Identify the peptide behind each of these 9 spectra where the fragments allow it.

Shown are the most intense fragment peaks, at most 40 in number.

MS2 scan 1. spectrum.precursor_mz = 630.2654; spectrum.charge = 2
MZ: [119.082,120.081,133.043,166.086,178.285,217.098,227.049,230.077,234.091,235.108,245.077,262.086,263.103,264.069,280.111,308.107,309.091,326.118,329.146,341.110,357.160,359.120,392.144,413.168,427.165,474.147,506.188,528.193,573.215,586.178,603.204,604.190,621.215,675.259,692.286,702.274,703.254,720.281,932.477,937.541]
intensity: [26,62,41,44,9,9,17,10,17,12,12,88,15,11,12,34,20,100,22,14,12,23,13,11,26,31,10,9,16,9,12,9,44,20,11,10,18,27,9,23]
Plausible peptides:
* FDENDVITC(cam)F (prob. 0.99)
Calculated mass: 1258.5176 Da | Species: Mus musculus | Cleavage: one end was not made by the enzyme
Fragment matches:
* 120.081 = imm F
* 133.043 = imm C(cam)
* 166.086 = y1
* 230.077 = int ND
* 234.091 = int TC(cam)-CO
* 235.108 = a2
* 245.077 = int DE
* 262.086 = int TC(cam)
* 263.103 = b2
* 308.107 = y2-H2O
* 326.118 = y2
* 329.146 = int NDV
* 341.110 = int DEN-H2O
* 359.120 = int DEN
* 392.144 = b3
* 427.165 = y3
* 474.147 = int DEND
* 506.188 = b4
* 603.204 = b5-H2O
* 604.190 = b5-NH3
* 621.215 = b5
* 692.286 = a6
* 702.274 = b6-H2O
* 703.254 = b6-NH3
* 720.281 = b6

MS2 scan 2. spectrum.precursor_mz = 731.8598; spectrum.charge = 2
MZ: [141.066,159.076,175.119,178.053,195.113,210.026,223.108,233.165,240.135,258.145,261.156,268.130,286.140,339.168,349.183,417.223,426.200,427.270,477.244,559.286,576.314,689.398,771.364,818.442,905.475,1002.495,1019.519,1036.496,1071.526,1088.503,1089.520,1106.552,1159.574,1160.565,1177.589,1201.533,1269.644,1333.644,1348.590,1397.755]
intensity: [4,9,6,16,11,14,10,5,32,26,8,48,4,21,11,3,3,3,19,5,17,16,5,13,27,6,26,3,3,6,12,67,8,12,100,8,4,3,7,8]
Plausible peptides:
* E(cam)VASNSELVQSSR (prob. 0.35)
* (cam)-EVASNSELVQSSR (prob. 0.20)
Fragment matches (best match):
* 159.076 = a1
* 175.119 = y1
* 258.145 = a2
* 268.130 = b2-H2O
* 286.140 = b2
* 339.168 = b3-H2O
* 349.183 = y3
* 426.200 = b4-H2O
* 477.244 = y4
* 559.286 = y5-NH3
* 576.314 = y5
* 689.398 = y6
* 818.442 = y7
* 905.475 = y8
* 1002.495 = y9-NH3
* 1019.519 = y9
* 1089.520 = y10-NH3
* 1106.552 = y10
* 1159.574 = y11-H2O
* 1160.565 = y11-NH3
* 1177.589 = y11

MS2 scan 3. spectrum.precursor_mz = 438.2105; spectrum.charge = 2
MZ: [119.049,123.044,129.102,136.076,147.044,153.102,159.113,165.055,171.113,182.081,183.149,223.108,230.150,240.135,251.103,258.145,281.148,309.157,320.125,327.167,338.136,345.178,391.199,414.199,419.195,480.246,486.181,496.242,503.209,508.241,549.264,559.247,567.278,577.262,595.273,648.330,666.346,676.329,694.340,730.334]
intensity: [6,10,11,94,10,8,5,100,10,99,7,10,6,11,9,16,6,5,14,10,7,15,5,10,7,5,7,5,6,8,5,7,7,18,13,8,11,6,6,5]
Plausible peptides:
* KESYSVY (prob. 0.98)
Calculated mass: 874.4072 Da | Cleavage: one end was not made by the enzyme
Fragment matches:
* 136.076 = imm Y
* 182.081 = y1
* 223.108 = int SY-CO
* 230.150 = a2
* 240.135 = b2-H2O
* 251.103 = int SY
* 258.145 = b2
* 281.148 = y2
* 320.125 = int SYS-H2O
* 327.167 = b3-H2O
* 338.136 = int SYS
* 345.178 = b3
* 480.246 = a4
* 508.241 = b4
* 567.278 = a5
* 577.262 = b5-H2O
* 595.273 = b5
* 666.346 = a6
* 676.329 = b6-H2O
* 694.340 = b6

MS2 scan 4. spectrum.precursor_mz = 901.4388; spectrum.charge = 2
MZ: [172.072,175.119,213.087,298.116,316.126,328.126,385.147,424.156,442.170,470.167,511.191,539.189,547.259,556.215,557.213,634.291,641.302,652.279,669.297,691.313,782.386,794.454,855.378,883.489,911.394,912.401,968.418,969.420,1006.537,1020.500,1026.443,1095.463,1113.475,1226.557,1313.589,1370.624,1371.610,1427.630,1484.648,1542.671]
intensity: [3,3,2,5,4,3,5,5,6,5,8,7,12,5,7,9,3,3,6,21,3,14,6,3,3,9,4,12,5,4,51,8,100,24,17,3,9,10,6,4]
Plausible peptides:
* SQSSAAHISSSEGVQAQK (prob. 0.35)
Fragment matches:
* 641.302 = a7
* 652.279 = b7-NH3
* 669.297 = b7
* 782.386 = b8
* 1020.500 = y10
* 1026.443 = b11-NH3

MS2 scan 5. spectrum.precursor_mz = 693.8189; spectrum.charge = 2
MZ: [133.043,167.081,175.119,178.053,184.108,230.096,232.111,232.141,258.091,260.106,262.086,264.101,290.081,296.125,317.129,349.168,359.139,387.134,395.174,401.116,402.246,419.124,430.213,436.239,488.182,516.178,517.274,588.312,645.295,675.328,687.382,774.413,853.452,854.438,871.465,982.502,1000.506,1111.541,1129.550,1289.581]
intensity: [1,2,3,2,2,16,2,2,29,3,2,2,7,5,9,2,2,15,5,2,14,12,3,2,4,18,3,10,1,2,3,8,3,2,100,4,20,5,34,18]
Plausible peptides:
* PC(cam)EEPSVADAVGR (prob. 0.99)
Calculated mass: 1385.6245 Da | Species: Mus musculus
Fragment matches:
* 133.043 = imm C(cam)
* 175.119 = y1
* 230.096 = a2
* 232.141 = y2
* 258.091 = b2
* 262.086 = int C(cam)E-CO
* 290.081 = int C(cam)E
* 359.139 = a3
* 387.134 = b3
* 401.116 = int C(cam)EE-H2O
* 402.246 = y4
* 419.124 = int C(cam)EE
* 436.239 = y9^2
* 488.182 = a4
* 516.178 = b4
* 517.274 = y5
* 588.312 = y6
* 645.295 = y12^2
* 687.382 = y7
* 774.413 = y8
* 853.452 = y9-H2O
* 854.438 = y9-NH3
* 871.465 = y9
* 982.502 = y10-H2O
* 1000.506 = y10
* 1111.541 = y11-H2O
* 1129.550 = y11
* 1289.581 = y12

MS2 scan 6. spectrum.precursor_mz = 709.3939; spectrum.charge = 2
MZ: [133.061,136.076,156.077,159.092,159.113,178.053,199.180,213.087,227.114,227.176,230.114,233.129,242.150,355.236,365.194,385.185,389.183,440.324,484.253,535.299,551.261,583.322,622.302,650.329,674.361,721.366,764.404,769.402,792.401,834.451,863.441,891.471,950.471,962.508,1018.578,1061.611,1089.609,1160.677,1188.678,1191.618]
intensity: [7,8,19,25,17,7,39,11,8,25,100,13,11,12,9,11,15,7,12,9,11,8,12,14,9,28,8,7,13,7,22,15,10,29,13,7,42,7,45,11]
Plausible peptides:
* LLAGLADGLGHAVPN (prob. 0.99)
Calculated mass: 1416.7725 Da | Species: Mus musculus | Cleavage: one end was not made by the enzyme
Fragment matches:
* 133.061 = y1
* 199.180 = a2
* 213.087 = y2-NH3
* 227.176 = b2
* 230.114 = y2
* 242.150 = int LAG
* 355.236 = b4
* 365.194 = int GLGH
* 764.404 = y8
* 950.471 = y10
* 1018.578 = b11
* 1061.611 = a12
* 1089.609 = b12
* 1160.677 = a13
* 1188.678 = b13
* 1191.618 = y13

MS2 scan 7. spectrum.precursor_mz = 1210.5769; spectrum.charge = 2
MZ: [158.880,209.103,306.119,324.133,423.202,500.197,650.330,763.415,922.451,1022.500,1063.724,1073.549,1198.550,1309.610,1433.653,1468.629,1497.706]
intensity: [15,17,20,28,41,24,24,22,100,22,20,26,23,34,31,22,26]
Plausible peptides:
* HADVLNLC(cam)VAQ(deam)FEPDSAEYIK (prob. 0.55)
* HADVLNLC(cam)VAQFEPDSAEYIK at M+1 (prob. 0.35)
Species: Mus musculus
Fragment matches (best match):
* 209.103 = b2
* 306.119 = b3-H2O
* 324.133 = b3
* 423.202 = b4
* 500.197 = int PDSAE
* 650.330 = b6
* 763.415 = b7
* 922.451 = y8
* 1022.500 = b9
* 1198.550 = y10
* 1309.610 = y11-H2O
* 1497.706 = y13

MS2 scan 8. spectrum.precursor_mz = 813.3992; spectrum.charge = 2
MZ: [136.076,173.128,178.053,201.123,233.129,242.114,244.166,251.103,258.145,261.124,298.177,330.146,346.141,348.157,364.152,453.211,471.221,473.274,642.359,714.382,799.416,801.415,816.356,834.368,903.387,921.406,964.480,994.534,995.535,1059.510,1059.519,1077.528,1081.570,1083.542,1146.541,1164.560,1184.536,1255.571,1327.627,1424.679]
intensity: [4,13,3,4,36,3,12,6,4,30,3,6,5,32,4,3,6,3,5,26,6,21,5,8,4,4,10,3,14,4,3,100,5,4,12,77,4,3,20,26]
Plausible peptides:
* SVALATSSDSASVTDSK (prob. 0.55)
Fragment matches:
* 258.145 = b3
* 1059.510 = b12-H2O
* 1184.536 = y12
* 1255.571 = y13

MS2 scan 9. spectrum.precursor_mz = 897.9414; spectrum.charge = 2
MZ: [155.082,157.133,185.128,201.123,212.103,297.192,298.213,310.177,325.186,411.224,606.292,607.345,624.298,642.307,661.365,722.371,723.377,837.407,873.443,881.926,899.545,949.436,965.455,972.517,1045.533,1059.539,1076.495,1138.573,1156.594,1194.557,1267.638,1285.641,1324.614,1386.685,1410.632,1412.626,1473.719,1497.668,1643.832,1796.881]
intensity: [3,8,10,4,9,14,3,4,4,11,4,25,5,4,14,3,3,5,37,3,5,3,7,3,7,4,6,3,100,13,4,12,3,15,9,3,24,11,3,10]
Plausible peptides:
* ALLSSETQQDDPVTYK (prob. 0.99)
Calculated mass: 1793.8683 Da | Species: Mus musculus | Cleavage: one end was not made by the enzyme
Fragment matches:
* 157.133 = a2
* 185.128 = b2
* 298.213 = b3
* 310.177 = y2
* 411.224 = y3
* 607.345 = y5
* 722.371 = y6
* 837.407 = y7
* 965.455 = y8
* 1076.495 = y9-NH3
* 1194.557 = y10
* 1410.632 = y12
* 1497.668 = y13

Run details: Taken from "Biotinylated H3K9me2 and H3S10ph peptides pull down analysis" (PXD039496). Organism of origin: Mus musculus. Mouse spermatogonial stem cells were differentiated in vitro for 48 h by co-culture with testicular somatic cells, and lysates were used for pull-down with biotinylated histone H3 peptides. Unmodified H3, H3K9me2 and H3S10ph peptide baits (three replicates each) were compared to identify modification-specific binding proteins. The peptides come from proteins digested with trypsin. Analysis was carried out on Orbitrap Fusion Lumos. Where isotope peaks gave a fragment's charge, it was converted to its singly charged m/z.